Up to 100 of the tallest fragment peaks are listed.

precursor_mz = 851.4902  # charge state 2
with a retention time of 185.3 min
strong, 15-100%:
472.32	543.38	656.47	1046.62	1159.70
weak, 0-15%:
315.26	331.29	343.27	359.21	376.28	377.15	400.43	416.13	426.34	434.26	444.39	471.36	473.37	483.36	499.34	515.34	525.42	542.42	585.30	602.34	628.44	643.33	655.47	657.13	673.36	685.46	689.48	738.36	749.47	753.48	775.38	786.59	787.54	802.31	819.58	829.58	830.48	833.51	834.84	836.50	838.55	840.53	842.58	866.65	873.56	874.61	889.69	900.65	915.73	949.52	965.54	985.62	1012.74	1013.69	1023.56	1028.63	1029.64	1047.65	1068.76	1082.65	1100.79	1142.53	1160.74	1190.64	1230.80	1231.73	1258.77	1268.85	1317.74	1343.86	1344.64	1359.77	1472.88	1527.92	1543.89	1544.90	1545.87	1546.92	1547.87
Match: [+229.1629]-ELALPLFSPATASR (confidence 99%)
Modifications: a TMT 6/10/11-plex tag on the N-terminus
Elemental formula: C75[13C]4H129N18[15N]O22
Precursor mass error: -0.3 ppm
Protein match: Transcription initiation factor TFIID subunit 3 (TAF3, Q5VWG9)
Protein's organism: Homo sapiens
Residues the ladder does not order: P9-R14
Matched peaks: 1046.62 = y(10); 656.47 = b(4); 543.38 = b(3); 1159.70 = y(11); 472.32 = b(2); 1230.80 = y(12); 1343.86 = y(13); 359.21 = b(1); 444.39 = a(2); 1013.69 = b(7); 836.50 = y(8); 1100.79 = b(8); 628.44 = a(4); 1047.65 = y(10) isotope; 842.58 = parent-H2O 2+; 689.48 = y(7); 602.34 = y(6); 866.65 = b(6); 1029.64 = y(10)-NH3; 331.29 = a(1); 525.42 = b(3)-H2O; 1160.74 = y(11) isotope; 949.52 = y(9); 1082.65 = b(8)-H2O; 473.37 = b(2) isotope; 1231.73 = y(12) isotope

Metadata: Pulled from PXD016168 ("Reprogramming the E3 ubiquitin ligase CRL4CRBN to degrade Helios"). Organism(s): Homo sapiens. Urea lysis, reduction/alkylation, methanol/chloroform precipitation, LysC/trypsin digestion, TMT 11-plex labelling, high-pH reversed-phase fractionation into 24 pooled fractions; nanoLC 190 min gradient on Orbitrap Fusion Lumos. Sample details: run type: fraction series; strain: Jurkat; material: cells; health: T-cell acute lymphoblastic leukemia cell line; time: 4 hours; tmt channels: vehicle (DMSO) x3, ALV1 1 µM, ALV2 1 µM; fraction: 15. Proteolysis was carried out with trypsin. Run on Orbitrap Fusion Lumos, fragmented with CID. Low-resolution MS/MS; allow 0.5 m/z on fragment masses.